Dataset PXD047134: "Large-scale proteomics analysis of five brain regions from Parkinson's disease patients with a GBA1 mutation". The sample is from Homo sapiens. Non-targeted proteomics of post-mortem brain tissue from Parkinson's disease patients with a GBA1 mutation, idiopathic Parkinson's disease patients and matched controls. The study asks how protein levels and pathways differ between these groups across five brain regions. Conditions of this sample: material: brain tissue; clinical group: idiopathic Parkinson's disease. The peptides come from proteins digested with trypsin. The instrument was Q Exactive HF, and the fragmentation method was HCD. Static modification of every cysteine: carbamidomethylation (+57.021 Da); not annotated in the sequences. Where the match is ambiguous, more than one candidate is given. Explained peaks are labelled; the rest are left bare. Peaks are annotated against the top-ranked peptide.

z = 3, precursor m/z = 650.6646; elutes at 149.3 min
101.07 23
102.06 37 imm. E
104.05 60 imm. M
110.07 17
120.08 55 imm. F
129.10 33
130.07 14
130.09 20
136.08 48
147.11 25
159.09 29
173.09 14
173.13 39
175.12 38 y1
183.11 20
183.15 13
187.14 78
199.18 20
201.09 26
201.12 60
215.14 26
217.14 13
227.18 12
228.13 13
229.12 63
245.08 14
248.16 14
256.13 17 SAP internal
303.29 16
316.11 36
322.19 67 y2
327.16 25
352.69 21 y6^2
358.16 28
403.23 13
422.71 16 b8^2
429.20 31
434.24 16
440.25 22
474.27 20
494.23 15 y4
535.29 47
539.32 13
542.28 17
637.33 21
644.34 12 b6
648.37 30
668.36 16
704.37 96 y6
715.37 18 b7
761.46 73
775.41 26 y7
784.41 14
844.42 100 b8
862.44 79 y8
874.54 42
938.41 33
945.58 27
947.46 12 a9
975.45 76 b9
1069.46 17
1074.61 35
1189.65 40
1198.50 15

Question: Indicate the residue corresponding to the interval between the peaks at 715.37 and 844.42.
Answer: Taking the difference yields 129.05, in agreement with glutamate (E), residue mass 129.04.

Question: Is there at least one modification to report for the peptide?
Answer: The answer is no.

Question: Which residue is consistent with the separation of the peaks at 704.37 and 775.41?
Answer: A gap of 71.04 fits alanine (A), residue mass 71.04.

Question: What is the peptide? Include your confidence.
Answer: SRADLTAEMISAPLGDFR
Chance of being right: 99%